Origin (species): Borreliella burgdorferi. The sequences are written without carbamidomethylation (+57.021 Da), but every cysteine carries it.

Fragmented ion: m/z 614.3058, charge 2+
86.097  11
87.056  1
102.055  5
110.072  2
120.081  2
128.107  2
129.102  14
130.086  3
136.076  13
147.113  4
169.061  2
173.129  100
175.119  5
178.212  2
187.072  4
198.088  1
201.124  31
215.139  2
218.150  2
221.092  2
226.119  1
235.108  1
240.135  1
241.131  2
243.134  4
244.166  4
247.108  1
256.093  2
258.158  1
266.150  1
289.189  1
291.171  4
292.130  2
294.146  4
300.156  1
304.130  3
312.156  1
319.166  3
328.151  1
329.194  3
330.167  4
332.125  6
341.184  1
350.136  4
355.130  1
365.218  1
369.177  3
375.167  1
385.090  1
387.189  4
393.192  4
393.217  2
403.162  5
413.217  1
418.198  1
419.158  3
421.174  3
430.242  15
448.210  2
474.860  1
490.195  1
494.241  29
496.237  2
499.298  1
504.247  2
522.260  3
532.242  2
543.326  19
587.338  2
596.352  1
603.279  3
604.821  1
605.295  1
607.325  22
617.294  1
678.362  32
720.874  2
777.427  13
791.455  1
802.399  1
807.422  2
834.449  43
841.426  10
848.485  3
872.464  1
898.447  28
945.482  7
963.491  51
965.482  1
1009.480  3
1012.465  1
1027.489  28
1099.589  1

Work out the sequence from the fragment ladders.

The precursor m/z of 614.3058 at charge 2+ translates to a neutral mass of 1226.597 Da.

For the y series, read from the C-terminus and start from water plus a proton (19.018):
y1 175.119: +156.101 = R
y3 393.192: +218.073 = maybe A + M(+15.99), or M + S; order not shown
y4 494.241: +101.049 = T
y5 607.325: +113.084 = L/I
y6 678.362: +71.037 = A
y7 841.426: +163.064 = Y
y8 898.447: +57.021 = G
y9 1027.489: +129.042 = E
From the last y ion up to MH+: 200.12 = maybe L/I + S, or T + V; order not shown

b-ion ladder, read starting at the N-terminus, from a single proton (1.007):
b2 201.124: +200.117 = maybe L/I + S, or T + V; order not shown
b3 330.167: +129.043 = E
b4 387.189: +57.022 = G

These steps get as far as <gap 200.117>EGYALT<gap 218.073>R, leaving the gaps open. L = Leu or Ile.

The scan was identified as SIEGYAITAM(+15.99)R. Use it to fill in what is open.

The gap of 200.117 is SI, calculated 200.116.
The gap of 218.073 is AM(+15.99), calculated 218.073.
The peptide's calculated mass is 1226.597 Da.

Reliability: 0.99
Annotated peaks:
ion	m/z
imm L/I	86.097
imm E	102.055
imm Y	136.076
int. EG-H2O	169.061
a2	173.129
y1	175.119
int. EG	187.072
b2	201.124
int. IT	215.139
int. GY	221.092
int. YA	235.108
int. IE	243.134
y2-CH4SO	258.158
int. GYA	292.130
int. IEG	300.156
b3-H2O	312.156
y3-CH4SO	329.194
b3	330.167
int. EGY-H2O	332.125
int. EGY	350.136
b4-H2O	369.177
b4	387.189
y3	393.192
int. EGYA	421.174
y4-CH4SO	430.242
y4	494.241
b5-H2O	532.242
y5-CH4SO	543.326
b6-H2O	603.279
y5	607.325
y6	678.362
y7-CH4SO	777.427
y8-CH4SO	834.449
y7	841.426
y8	898.447
y9-CH4SO	963.491
y9-H2O	1009.480
y9	1027.489